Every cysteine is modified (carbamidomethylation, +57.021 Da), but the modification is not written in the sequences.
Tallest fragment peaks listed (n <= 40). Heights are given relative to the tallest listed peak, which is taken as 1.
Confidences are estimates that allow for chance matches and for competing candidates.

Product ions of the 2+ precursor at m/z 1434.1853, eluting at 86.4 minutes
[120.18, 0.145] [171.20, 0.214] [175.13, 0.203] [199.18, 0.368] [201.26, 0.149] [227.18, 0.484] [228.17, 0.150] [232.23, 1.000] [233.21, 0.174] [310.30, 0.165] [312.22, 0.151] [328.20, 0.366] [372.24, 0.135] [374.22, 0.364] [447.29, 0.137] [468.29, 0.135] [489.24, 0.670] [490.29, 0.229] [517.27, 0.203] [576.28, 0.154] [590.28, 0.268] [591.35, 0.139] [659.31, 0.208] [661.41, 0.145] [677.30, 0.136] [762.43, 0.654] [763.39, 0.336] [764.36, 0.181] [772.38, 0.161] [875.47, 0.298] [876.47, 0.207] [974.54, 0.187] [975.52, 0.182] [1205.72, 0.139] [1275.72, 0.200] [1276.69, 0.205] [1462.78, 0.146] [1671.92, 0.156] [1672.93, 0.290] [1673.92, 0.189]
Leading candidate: TPEFDSLFSGDPIWATEVIGGMGLDGR
Match probability: 0.90
Monoisotopic mass: 2866.3484 Da
Backbone bonds with an ion: 12 of 26
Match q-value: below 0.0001
Protein match: PFL-like enzyme TdcE (tdcE, P42632)
Residues: 325-351
Taxon: Escherichia coli
Precursor neutral mass: 2866.356 Da
Peak assignments:
232.23 → y2
762.43 → y8
199.18 → b2
328.20 → b3
763.39 → y8 iso1
875.47 → y9
590.28 → b5
171.20 → a2
659.31 → b6-H2O
876.47 → y9 iso1
517.27 → y5
175.13 → y1
1275.72 → y13
974.54 → y10
310.30 → b3-H2O
772.38 → b7-H2O
1671.92 → y16
120.18 → Imm-F
591.35 → b5 iso1
447.29 → a4
677.30 → b6

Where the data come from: Taxonomy: Escherichia coli. Sample conditions: material: cell pellet; medium: Mueller-Hinton II broth; time: overnight culture. Enzyme: trypsin. Peptides were fragmented with HCD and the spectra were recorded on Orbitrap Fusion Lumos. MS2 resolution: low (0.5 m/z tolerance).